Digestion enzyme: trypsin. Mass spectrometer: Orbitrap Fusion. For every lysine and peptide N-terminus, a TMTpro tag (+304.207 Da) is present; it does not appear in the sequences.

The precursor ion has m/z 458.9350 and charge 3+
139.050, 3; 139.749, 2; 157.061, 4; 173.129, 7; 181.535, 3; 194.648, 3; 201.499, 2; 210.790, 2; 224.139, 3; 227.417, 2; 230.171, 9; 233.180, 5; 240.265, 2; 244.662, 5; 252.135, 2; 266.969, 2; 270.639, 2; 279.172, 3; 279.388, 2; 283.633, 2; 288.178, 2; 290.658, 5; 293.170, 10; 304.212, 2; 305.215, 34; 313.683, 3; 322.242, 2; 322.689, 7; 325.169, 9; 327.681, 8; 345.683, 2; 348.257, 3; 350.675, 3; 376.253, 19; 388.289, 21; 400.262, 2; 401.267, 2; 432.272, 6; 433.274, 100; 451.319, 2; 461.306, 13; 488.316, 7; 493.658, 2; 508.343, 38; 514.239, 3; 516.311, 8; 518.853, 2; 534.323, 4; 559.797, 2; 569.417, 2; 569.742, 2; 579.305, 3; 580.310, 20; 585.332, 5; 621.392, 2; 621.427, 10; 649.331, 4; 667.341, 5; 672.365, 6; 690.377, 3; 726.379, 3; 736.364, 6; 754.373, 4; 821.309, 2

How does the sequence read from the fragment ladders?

The precursor m/z of 458.9350 at charge 3+ translates to a neutral mass of 1373.783 Da.

With a proton (1.007) as the starting point, the b ladder from the N-terminus reads:
b1 376.253: +375.246 = A with the terminal +304.21
b2 433.274: +57.021 = G
b3 580.310: +147.036 = M(+15.99)
b4 667.341: +87.031 = S
b5 754.373: +87.032 = S
From the end of the b ladder to the whole peptide (MH+, less water): 602.41 = a stretch of undetermined residues

From these steps alone: AGM[+15.9949]SS[602.41].

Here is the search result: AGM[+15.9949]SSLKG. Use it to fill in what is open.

LK[+304.2071]G weighs 602.408, for the gap of 602.41.
Total: 1373.783 Da calculated, 1373.783 Da from the precursor.

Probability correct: 99%
Assignments:
intact tag 305.215
a1 348.257
b1 376.253
b2 433.274
y2 508.343
b3-CH4SO 516.311
b3 580.310
y3 621.427
b4-H2O 649.331
b4 667.341
b5-CH4SO 690.377
a5 726.379
b5-H2O 736.364
b5 754.373